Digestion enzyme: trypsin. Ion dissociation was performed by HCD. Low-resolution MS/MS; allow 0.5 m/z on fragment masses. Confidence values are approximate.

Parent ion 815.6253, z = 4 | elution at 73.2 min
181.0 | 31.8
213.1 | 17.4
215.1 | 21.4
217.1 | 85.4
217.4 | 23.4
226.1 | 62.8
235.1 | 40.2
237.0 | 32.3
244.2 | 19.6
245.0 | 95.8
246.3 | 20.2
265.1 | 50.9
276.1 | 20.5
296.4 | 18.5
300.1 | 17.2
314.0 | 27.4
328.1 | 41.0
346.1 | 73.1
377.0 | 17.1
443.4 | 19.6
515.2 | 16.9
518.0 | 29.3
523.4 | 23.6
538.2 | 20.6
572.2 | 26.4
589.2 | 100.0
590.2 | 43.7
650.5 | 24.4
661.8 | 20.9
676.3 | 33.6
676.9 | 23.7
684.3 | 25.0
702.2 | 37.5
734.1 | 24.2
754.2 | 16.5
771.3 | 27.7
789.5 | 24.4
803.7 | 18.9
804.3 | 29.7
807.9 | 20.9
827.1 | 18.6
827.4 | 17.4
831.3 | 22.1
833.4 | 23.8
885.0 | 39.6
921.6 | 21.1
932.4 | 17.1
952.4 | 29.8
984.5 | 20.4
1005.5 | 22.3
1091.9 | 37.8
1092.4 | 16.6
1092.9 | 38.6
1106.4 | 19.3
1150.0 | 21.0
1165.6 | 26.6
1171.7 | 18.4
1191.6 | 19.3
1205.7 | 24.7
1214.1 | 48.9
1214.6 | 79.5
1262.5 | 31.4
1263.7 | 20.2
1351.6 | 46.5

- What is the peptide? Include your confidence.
  - DETYVPKPFDGESFTFHADIC[Carbamidomethyl]TLPDTEK | high, 99%

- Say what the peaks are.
  217.1 -> a2+; 245.0 -> b2+; 276.1 -> y2+; 328.1 -> b3-H2O+; 346.1 -> b3+; 377.0 -> y3+; 572.2 -> y5-NH3+; 589.2 -> y5+; 590.2 -> y5+ iso1; 702.2 -> y6+; 833.4 -> b7+; 885.0 -> y23+++; 932.4 -> y16-H2O++; 1091.9 -> y19++; 1092.9 -> b19++; 1165.6 -> y20++; 1214.1 -> y21++; 1262.5 -> y11+

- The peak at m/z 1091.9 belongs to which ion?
  That's y19++ at m/z 1091.9, in other words the last 19 residues (DGESFTFHADICTLPDTEK), charge 2+.

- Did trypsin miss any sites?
  No.

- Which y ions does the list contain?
  y2, y3, y5, y6, y11, y19, y20, y21 and y23.